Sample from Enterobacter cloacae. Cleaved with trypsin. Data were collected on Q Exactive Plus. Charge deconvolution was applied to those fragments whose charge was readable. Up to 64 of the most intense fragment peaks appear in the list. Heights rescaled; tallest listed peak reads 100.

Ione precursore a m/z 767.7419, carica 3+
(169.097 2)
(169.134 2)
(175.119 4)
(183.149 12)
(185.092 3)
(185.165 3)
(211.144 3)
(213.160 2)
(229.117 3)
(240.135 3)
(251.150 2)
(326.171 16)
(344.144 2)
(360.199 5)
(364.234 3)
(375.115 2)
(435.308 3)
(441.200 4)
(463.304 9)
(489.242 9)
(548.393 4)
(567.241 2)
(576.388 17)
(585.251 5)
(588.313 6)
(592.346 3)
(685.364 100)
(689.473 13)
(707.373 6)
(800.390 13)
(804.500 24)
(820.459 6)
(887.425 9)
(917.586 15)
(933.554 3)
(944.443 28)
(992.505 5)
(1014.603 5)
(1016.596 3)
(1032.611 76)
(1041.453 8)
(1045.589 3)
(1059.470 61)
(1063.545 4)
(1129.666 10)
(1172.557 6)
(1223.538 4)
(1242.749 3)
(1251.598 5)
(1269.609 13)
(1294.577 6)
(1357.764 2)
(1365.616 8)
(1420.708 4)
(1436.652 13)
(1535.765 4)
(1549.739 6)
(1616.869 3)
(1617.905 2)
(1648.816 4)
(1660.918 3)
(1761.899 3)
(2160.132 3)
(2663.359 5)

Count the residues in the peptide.
Its length is 21 residues.

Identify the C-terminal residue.
Residue: arginine (R).

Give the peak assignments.
175.119 is y1+ +R | 360.199 is y3+ +NA | 489.242 is y4+ +E | 588.313 is y5+ +V | 685.364 is y6+ +P | 800.390 is y7+ +D | 887.425 is y8+ +S | 944.443 is y9+ +G | 1059.470 is y10+ +D | 1172.557 is y11+ +I | 1269.609 is y12+ +P | 213.160 is b2+ +VL | 463.304 is b4+ +LH | 576.388 is b5+ +L | 689.473 is b6+ +I | 804.500 is b7+ +D | 917.586 is b8+ +I | 1032.611 is b9+ +D | 1129.666 is b10+ +P | 1242.749 is b11+ +I | 1357.764 is b12+ +D | 1616.869 is b15+ +GSD | 1041.453 is y10-H2O+ | 1251.598 is y12-H2O+ | 1014.603 is b9-H2O+ | 185.165 is a2+ | 435.308 is a4+ | 548.393 is a5+ | 183.149 is int(PI-CO) | 211.144 is int(PI) | 229.117 is int(ID) | 251.150 is int(LH) | 326.171 is int(IDP) | 344.144 is int(DID) | 364.234 is int(LLH) | 375.115 is int(DGSD) | 441.200 is int(DIDP) | 585.251 is int(PIDGSD)

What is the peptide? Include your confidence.
VLLHLIDIDPIDGSDPVENAR (99%)

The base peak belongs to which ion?
The m/z 685.364 peak is y6+, meaning the last 6 residues (PVENAR), charge 1+.

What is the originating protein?
GTPase Obg (obg, A0ABD0BQU8), residues 240 to 260 (not unique: other genes encoding it, 2).

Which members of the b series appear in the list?
b2, b4, b5, b6, b7, b8, b9, b10, b11, b12 and b15.